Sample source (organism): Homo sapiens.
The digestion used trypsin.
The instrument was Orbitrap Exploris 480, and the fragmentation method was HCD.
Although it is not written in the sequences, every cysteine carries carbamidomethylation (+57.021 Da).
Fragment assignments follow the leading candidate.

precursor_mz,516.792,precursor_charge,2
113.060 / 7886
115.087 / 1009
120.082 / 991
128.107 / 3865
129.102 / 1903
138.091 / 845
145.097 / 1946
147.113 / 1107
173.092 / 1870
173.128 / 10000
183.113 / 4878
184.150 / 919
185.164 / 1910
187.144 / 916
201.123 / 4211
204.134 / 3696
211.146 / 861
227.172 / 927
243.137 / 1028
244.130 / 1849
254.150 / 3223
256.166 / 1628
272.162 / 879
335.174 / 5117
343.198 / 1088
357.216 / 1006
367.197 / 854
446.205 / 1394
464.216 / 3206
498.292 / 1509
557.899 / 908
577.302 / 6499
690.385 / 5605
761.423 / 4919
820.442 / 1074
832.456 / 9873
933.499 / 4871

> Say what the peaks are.
147.113 y1 +K | 204.134 y2 +G | 335.174 y3 +M | 464.216 y4 +E | 577.302 y5 +L | 690.385 y6 +L | 761.423 y7 +A | 832.456 y8 +A | 933.499 y9 +T | 201.123 b2 +VT | 272.162 b3 +A | 343.198 b4 +A | 129.102 y1-H2O | 446.205 y4-H2O | 183.113 b2-H2O | 254.150 b3-H2O | 173.128 a2 | 145.097 int TA-CO | 173.092 int TA | 244.130 int TAA | 256.166 int AAL

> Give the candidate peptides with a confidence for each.
VTAALLEMGK
Conf.: secure, 99%